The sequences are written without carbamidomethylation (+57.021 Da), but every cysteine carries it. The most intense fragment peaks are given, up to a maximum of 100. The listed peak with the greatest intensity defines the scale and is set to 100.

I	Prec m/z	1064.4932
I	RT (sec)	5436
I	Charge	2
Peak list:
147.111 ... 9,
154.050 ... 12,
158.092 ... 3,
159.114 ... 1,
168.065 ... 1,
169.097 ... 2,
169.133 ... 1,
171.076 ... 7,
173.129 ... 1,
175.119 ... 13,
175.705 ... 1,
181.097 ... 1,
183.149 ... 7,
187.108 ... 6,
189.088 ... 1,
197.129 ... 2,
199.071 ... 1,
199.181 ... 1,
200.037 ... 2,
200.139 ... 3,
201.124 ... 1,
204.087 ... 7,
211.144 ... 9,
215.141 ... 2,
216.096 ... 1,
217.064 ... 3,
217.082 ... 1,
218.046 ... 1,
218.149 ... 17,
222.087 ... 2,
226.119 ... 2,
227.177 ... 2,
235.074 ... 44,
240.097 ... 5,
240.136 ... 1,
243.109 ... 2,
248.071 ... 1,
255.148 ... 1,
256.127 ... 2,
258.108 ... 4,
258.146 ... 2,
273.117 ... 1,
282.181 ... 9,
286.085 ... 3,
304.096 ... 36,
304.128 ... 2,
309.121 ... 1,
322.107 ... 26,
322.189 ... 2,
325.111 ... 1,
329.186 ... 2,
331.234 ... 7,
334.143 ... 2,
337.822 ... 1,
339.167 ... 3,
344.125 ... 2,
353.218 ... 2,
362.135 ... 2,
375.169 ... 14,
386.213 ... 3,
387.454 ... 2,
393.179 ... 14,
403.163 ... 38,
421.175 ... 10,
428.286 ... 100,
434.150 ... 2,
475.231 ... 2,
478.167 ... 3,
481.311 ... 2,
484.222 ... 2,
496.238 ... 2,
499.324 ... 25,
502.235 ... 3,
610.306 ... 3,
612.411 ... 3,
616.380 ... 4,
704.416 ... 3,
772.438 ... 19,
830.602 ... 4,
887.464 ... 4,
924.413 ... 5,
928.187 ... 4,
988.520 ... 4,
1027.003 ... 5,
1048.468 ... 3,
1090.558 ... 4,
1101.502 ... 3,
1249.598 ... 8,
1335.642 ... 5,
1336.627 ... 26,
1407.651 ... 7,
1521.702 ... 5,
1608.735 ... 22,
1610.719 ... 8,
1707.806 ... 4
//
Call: SM[Oxidation]SVVSNASCTTN[Deamidated]CLAPLAK
Reliability: 99%
Molecular formula: C85H146N24O33S3; Monoisotopic mass: 2126.9646 Da; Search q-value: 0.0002; Observed mass: 2126.972 Da
Peak annotations:
mz,ion
147.111,y1
218.149,y2
331.234,y3
428.286,y4
499.324,y5
612.411,y6
772.438,y7
887.464,y8
988.520,y9
1249.598,y11
1336.627,y12
1407.651,y13
1521.702,y14
1608.735,y15
1707.806,y16
235.074,b2
322.107,b3
421.175,b4
200.139,y2-H2O
201.124,y2-NH3
171.076,b2-CH4SO
217.064,b2-H2O
258.108,b3-CH4SO
304.096,b3-H2O
403.163,b4-H2O
502.235,b5-H2O
393.179,a4
159.114,internal SV-CO
169.097,internal AP
183.149,internal PL-CO
187.108,internal SV
189.088,internal TN[Deamidated]-CO
199.071,internal TN[Deamidated]-H2O
211.144,internal PL
217.082,internal TN[Deamidated]
248.071,internal SC
273.117,internal SNA
282.181,internal LAP
334.143,internal M[Oxidation]SV
353.218,internal APLA

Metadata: Taxonomy: Schistosoma mansoni. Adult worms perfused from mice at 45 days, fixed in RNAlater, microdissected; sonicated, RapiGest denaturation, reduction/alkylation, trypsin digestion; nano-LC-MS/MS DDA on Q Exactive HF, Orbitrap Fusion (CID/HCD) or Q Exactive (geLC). The sample: material: male posterior third (back end); time: adult, 45 days after mouse infection; sex: male. Protein cleavage by trypsin.